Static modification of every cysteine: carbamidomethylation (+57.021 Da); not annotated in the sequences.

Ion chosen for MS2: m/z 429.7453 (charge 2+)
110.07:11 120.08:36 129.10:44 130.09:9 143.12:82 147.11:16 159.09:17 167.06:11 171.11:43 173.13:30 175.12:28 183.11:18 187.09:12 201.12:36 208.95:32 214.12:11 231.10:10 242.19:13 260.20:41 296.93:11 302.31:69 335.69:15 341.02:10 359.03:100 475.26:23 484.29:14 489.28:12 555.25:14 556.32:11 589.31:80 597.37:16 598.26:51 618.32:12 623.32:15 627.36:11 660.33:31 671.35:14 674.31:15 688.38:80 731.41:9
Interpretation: GIVNTAQR
Estimated confidence: 0.99
Next best: none
Modified residues: none
Elemental formula: C35H63N13O12
Monoisotopic mass: 857.4719 Da
Intensity explained: 34%
Backbone bonds with an ion: 4 of 7
From protein: Prostaglandin F2 receptor negative regulator (PTGFRN, F1MT41)
Location: 753-760
Species: Bos taurus
Observed mass: 857.476 Da
Peak identities: {"a2": 143.12, "b2": 171.11, "y1": 175.12, "a3": 242.19, "y6-18^2": 335.69, "y4": 475.26, "y5": 589.31, "y6-17": 671.35, "y6": 688.38}

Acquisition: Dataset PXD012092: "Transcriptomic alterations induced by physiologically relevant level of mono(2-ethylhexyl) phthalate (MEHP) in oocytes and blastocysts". Taxon: Bos taurus. Recorded for this sample: material: in vitro matured oocytes (pool of 200). The digesting enzyme was trypsin. Instrument of acquisition: Q Exactive.